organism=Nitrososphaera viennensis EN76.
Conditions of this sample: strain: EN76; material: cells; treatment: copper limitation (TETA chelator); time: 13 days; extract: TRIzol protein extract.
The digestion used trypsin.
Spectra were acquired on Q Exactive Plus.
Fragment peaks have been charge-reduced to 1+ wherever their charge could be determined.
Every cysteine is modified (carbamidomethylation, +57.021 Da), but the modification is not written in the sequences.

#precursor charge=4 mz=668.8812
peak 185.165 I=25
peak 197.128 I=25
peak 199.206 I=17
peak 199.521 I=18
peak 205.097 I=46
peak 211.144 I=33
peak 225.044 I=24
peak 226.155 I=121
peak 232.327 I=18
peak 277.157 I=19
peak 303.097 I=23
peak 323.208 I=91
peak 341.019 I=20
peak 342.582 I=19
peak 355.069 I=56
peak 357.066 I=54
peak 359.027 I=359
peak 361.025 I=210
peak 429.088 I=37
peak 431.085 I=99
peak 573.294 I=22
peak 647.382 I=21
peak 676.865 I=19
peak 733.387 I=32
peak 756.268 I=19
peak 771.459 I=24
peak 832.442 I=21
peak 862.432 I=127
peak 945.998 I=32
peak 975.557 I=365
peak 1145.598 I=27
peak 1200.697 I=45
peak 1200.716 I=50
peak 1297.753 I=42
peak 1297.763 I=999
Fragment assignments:
197.128: int(PV)
205.097: b2
211.144: int(IP)
226.155: int(PK)
277.157: int(LY)
323.208: int(PPK)
573.294: b11-18^2
647.382: y17^3
733.387: b7
862.432: b8
975.557: y8
1145.598: b11-18
1200.716: y10
1297.763: y11
Peptide call: GFGTEKIELTSVIPPKPVQISLYR
Confidence: 0.90
Calculated monoisotopic mass: 2671.4949 Da; Mass error: +0.3 ppm; Intensity explained: 63%; Bonds covered: 6 of 23; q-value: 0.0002; Taxon: Nitrososphaera viennensis; Order not shown by the fragments: G1-F2, G3-I7, L9-I13, P15-K16, P17-R24